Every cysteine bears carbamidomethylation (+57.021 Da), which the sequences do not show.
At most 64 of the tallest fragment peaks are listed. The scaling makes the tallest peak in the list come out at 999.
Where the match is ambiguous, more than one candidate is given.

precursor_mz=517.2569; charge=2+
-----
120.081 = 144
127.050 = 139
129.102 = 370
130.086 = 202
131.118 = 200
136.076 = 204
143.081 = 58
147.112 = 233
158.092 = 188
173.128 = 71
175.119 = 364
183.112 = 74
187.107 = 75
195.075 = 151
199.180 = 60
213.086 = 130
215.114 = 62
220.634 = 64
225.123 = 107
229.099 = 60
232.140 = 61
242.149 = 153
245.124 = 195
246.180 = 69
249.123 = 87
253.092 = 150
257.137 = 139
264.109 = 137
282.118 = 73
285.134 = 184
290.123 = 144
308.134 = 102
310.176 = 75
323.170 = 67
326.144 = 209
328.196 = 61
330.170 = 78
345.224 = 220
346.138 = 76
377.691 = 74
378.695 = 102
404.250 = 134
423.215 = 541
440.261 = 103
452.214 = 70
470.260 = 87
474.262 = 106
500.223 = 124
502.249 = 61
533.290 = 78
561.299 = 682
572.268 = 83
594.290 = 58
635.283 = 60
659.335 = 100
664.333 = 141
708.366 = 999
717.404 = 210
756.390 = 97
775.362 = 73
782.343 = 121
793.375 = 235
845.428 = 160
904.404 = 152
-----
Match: STHFSEIGR
Assignment confidence: 0.99
Modifications: none
Calculated monoisotopic mass: 1032.4989 Da
Mass error: +0.4 ppm
Share of listed intensity explained: 39%
Protein: Zinc finger protein 536 (ZNF536, O15090)
Position in protein: 894-902
Taxon: Homo sapiens
Residues whose order the peaks leave open: S1-T2
Fragment assignments: 120.081 -> F immonium | 158.092 -> y1-NH3 | 175.119 -> y1 | 215.114 -> y2-NH3 | 232.140 -> y2 | 308.134 -> b3-H2O | 326.144 -> b3 | 328.196 -> y3-NH3 | 345.224 -> y3 | 423.215 -> y7^2 | 474.262 -> y4 | 561.299 -> y5 | 708.366 -> y6 | 845.428 -> y7

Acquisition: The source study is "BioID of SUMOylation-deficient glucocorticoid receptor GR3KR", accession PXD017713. Source species: Homo sapiens. Conditions of this sample: strain: Flp-In 293 T-REx; material: cells; genotype: BirA*-GR3KR SUMOylation-deficient glucocorticoid receptor (K277,293,703R), tetracycline-inducible; treatment: dexamethasone; time: 6 h; extract: Strep-Tactin biotin pull-down. The digest was prepared with trypsin. Run on LTQ Orbitrap Elite, fragmented with HCD.